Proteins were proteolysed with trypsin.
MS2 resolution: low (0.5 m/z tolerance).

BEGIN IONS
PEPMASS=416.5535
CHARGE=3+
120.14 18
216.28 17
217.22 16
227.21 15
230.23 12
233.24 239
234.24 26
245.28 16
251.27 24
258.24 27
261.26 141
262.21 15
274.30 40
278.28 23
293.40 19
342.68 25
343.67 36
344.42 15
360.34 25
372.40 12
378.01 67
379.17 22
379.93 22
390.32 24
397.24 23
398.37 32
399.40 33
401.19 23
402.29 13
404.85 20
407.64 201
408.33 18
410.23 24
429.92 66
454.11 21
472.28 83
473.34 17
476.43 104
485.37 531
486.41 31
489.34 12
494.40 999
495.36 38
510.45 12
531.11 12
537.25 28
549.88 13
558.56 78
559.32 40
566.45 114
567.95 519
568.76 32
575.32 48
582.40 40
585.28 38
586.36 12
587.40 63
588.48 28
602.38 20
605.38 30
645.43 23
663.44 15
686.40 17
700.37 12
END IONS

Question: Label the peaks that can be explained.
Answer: y(2)+ = 278.28, y(4)+ = 472.28, y(5)+ = 585.28, y(8)++ = 429.92, y(9)++ = 494.40, y(10)++ = 567.95, b(2)+ = 261.26, b(3)+ = 390.32, y(3)-H2O+ = 397.24, a(2)+ = 233.24, y(9)-H2O++ or b(9)++ = 485.37, y(4)+ isotope = 473.34, y(5)+ isotope = 586.36

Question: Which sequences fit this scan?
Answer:
1. LFETATLGHMK	0.99

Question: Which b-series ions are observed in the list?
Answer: b2 and b3.

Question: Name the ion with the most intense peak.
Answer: The identity of the m/z 494.40 peak is y(9)++: the last 9 residues (ETATLGHMK), charge 2+.